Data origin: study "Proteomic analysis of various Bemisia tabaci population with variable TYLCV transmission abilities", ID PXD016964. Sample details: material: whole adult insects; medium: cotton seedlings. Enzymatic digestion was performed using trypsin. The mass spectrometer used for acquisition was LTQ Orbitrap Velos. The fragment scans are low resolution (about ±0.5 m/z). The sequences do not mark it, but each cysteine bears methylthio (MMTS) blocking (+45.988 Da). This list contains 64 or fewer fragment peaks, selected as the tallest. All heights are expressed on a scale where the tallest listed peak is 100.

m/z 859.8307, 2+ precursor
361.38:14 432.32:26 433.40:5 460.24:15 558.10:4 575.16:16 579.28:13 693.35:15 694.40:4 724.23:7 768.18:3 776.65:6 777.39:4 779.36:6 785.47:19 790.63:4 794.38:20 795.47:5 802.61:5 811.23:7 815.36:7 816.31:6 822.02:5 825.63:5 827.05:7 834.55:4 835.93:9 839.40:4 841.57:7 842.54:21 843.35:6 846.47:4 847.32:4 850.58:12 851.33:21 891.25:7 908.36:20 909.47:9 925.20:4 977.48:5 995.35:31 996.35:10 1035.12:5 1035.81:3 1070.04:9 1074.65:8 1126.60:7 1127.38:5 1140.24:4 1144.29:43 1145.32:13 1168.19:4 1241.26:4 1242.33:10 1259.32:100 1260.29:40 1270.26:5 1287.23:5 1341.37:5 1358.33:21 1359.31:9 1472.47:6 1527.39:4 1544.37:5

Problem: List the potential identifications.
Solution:
1. CPNVDCSNTNFAWR [99%]

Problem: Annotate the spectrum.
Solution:
ion	m/z
y3	432.32
y4	579.28
y5	693.35
y6	794.38
y7	908.36
y8	995.35
y9	1144.29
y10	1259.32
y12	1472.47
y13++	785.47
b4	460.24
b5	575.16
b6	724.23
b7	811.23
b8	925.20
b10	1140.24
b11	1287.23
b13	1544.37
y6-NH3	777.39
y8-H2O	977.48
y10-NH3	1242.33
b5-NH3	558.10
b11-NH3	1270.26
b13-NH3	1527.39
b12 or y11	1358.33
p-H2O++	850.58
y3 isotope	433.40
y5 isotope	694.40
y6 isotope	795.47
y7 isotope	909.47
y8 isotope	996.35
y9 isotope	1145.32
y10 isotope	1260.29